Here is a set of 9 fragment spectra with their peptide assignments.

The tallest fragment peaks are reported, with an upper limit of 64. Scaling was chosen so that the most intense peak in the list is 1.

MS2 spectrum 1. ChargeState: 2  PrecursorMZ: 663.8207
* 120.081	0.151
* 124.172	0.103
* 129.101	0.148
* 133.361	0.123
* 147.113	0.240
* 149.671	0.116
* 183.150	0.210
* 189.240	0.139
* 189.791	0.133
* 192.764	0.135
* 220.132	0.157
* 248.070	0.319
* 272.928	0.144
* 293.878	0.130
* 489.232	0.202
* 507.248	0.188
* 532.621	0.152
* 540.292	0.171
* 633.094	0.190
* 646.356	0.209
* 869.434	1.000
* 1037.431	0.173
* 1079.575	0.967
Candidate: SC[Carbamidomethyl]PITSSSNFVK (90%)
Peak assignments: F immonium (120.081); y1-H2O+ (129.101); y1+ (147.113); b2+ (248.070); y10++ (540.292); y8+ (869.434); y10+ (1079.575)

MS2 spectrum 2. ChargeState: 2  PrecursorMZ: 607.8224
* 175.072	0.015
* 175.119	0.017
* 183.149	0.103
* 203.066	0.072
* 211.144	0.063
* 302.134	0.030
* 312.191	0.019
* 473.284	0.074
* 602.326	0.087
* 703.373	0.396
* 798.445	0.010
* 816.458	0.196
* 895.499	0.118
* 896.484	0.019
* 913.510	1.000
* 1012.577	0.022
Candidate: SDVPLTEGQLR (99%)
Peak assignments: a2+ (175.072); y1+ (175.119); int(PL-CO) (183.149); b2+ (203.066); int(PL) (211.144); b3+ (302.134); int(PLT) (312.191); y4+ (473.284); y5+ (602.326); y6+ (703.373); y7-H2O+ (798.445); y7+ (816.458); y8-H2O+ (895.499); y8-NH3+ (896.484); y8+ (913.510); y9+ (1012.577)

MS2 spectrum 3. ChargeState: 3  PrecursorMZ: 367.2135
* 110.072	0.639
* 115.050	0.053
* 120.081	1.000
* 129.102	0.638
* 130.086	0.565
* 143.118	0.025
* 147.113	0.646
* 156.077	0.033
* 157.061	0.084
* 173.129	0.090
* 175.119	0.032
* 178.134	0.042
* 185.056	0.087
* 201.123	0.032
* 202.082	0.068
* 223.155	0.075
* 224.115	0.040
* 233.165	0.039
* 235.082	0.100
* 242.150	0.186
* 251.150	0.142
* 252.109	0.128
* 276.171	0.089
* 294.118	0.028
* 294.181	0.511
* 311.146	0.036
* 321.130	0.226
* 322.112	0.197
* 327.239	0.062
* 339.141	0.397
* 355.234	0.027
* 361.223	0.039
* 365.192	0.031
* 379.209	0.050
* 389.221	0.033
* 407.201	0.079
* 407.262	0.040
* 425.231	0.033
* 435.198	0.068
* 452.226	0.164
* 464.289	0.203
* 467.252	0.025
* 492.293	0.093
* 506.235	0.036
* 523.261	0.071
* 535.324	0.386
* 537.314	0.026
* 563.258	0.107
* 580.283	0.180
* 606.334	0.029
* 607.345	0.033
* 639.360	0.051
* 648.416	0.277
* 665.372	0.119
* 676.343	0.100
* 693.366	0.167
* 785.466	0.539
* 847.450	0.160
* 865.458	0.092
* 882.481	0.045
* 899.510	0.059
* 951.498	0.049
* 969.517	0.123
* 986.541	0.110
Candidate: LSNHLAGLFK (99%)
Peak assignments: H immonium (110.072); F immonium (120.081); y1-H2O+ (129.102); y1-NH3+ (130.086); y1+ (147.113); a2+ (173.129); b2+ (201.123); int(SN) (202.082); int(HL-CO) (223.155); int(NH-CO) (224.115); int(LAG) (242.150); int(HL) (251.150); int(NH) (252.109); y2-H2O+ (276.171); y2+ (294.181); int(SNH-H2O) (321.130); int(SNH) (339.141); int(LAGL) (355.234); int(NHL) (365.192); int(HLAG) (379.209); int(AGLF) (389.221); y3+ (407.262); b4-NH3+ (435.198); b4+ (452.226); y4+ (464.289); y5+ (535.324); a7+ (665.372); b7-NH3+ (676.343); b7+ (693.366); y7+ (785.466); y8-NH3+ (882.481); y8+ (899.510); y9-NH3+ (969.517); y9+ (986.541)

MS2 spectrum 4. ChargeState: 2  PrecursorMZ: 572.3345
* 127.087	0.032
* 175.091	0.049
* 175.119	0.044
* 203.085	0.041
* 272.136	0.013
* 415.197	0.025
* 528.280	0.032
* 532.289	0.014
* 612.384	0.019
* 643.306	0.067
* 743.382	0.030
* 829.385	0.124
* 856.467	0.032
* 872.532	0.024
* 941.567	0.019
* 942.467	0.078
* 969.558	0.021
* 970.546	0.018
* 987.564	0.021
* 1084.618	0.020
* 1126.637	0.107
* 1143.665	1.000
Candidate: RDFLPNLLR (90%)
Peak assignments: y1+ (175.119); b2+ (272.136); b4+ (532.289); y5+ (612.384); b6+ (743.382); b7+ (856.467); y7+ (872.532); b8+ (969.558); y8-NH3+ (970.546); y8+ (987.564); parent+ (1143.665)

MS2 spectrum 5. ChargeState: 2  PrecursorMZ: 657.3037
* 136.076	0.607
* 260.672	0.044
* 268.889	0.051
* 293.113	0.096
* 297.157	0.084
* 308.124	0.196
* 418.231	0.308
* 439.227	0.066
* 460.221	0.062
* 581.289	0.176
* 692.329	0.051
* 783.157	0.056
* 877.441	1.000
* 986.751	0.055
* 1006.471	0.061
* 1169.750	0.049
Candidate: SGYEPAQYPSSK (90%)
Peak assignments: Y immonium (136.076); int(YE) (293.113); int(PAQ) (297.157); b3+ (308.124); y4+ (418.231); y8++ (439.227); int(PAQY) (460.221); y5+ (581.289); y6-NH3+ (692.329); y8+ (877.441); y9+ (1006.471)

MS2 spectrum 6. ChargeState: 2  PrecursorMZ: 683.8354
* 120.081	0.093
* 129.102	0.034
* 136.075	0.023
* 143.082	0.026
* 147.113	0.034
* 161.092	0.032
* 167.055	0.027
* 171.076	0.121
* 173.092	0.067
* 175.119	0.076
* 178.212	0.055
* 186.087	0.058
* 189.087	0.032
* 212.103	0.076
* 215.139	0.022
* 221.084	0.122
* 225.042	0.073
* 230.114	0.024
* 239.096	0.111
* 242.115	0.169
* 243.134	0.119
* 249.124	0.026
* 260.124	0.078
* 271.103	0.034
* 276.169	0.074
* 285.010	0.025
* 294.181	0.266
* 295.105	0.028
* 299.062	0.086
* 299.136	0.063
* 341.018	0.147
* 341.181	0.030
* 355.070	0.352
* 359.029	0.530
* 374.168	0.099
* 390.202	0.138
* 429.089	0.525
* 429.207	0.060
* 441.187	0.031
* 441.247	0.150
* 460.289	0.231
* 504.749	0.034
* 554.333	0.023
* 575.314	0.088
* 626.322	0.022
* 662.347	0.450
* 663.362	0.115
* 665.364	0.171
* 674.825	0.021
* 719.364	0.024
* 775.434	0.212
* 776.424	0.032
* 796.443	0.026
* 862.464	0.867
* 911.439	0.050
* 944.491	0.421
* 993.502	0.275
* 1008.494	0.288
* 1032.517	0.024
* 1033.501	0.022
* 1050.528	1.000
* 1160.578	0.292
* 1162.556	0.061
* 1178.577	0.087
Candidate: STQGMSISDALTR (99%)
Peak assignments: a2+ (161.092); b2-H2O+ (171.076); y1+ (175.119); int(QG) (186.087); b2+ (189.087); int(TQ-H2O) (212.103); int(LT) (215.139); int(TQ) (230.114); y2+ (276.169); b3-H2O+ (299.136); b4+ (374.168); y4+ (460.289); y5+ (575.314); y6+ (662.347); parent-H2O++ (674.825); y7+ (775.434); y8+ (862.464); y9+ (993.502); y10-H2O+ (1032.517); y10-NH3+ (1033.501); y10+ (1050.528); y11-H2O+ (1160.578); y11+ (1178.577)

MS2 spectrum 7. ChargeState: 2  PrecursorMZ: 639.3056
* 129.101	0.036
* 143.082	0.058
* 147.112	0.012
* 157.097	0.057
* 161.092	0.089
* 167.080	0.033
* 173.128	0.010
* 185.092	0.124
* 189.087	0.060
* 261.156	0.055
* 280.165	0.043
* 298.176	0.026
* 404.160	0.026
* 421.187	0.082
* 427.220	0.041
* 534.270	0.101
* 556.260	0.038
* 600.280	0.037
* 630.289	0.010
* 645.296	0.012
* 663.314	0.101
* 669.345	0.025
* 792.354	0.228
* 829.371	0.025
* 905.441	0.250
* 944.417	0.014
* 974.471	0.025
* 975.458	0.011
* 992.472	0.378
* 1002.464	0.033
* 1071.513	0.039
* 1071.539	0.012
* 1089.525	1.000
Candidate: STPSLEELC[Carbamidomethyl]NK (99%)
Peak assignments: y1-H2O+ (129.101); y1+ (147.112); int(PS-CO) (157.097); a2+ (161.092); int(PS-H2O) (167.080); int(PS) (185.092); b2+ (189.087); y2+ (261.156); int(PSL-H2O) (280.165); int(PSL) (298.176); y3-NH3+ (404.160); y3+ (421.187); int(PSLE) (427.220); y4+ (534.270); int(PSLEE) (556.260); y5+ (663.314); int(PSLEEL) (669.345); y6+ (792.354); y7+ (905.441); y8+ (992.472); y9-H2O+ (1071.513); y9+ (1089.525)

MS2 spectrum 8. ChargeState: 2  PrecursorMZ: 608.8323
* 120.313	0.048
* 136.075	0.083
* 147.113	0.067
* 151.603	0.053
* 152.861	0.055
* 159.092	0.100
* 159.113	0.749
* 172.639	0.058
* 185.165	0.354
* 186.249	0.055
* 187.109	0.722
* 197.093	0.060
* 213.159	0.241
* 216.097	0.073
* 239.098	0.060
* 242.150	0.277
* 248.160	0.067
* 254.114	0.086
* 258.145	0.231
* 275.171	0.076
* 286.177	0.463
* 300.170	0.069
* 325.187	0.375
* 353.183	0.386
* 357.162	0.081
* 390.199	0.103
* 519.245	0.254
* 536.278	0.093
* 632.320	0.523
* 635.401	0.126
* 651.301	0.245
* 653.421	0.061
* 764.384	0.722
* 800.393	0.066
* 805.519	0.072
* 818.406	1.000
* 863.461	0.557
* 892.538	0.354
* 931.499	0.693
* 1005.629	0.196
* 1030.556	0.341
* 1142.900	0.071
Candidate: SVVLWLEDQK (99%)
Peak assignments: y1+ (147.113); W immonium (159.092); a2+ (159.113); int(VL-CO) (185.165); b2+ (187.109); int(VL) (213.159); y2-NH3+ (258.145); y2+ (275.171); b3+ (286.177); int(LW) (300.170); y3+ (390.199); y4+ (519.245); y5+ (632.320); y6-H2O+ (800.393); y6+ (818.406); y7+ (931.499); y8+ (1030.556)

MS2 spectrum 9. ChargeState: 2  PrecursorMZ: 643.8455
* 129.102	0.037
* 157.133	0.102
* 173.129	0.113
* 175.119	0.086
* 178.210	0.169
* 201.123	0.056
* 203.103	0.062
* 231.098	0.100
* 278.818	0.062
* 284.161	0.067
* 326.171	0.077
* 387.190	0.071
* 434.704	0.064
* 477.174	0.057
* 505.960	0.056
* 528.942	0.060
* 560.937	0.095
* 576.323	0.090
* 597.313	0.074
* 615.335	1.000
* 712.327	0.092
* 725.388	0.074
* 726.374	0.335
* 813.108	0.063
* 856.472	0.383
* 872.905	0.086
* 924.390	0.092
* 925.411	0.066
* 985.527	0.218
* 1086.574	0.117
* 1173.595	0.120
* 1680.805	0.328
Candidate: LSTELQPLEEK (99%)
Peak assignments: y1-H2O+ (129.102); a2+ (173.129); b2+ (201.123); int(TE-CO) (203.103); int(TE) (231.098); b3-H2O+ (284.161); y3-H2O+ (387.190); y5-H2O+ (597.313); y5+ (615.335); y6-H2O+ (725.388); y6-NH3+ (726.374); y7+ (856.472); y8+ (985.527); y9+ (1086.574); y10+ (1173.595)

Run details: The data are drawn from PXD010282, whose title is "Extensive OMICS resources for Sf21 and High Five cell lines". Organisms in this study: Spodoptera frugiperda and Trichoplusia ni. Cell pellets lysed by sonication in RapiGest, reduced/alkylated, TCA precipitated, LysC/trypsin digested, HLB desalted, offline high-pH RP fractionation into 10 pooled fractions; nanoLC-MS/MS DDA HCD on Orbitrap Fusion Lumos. Peptides were generated by digestion with trypsin. Fragment m/z values are singly charged equivalents where a charge could be assigned, and as recorded otherwise.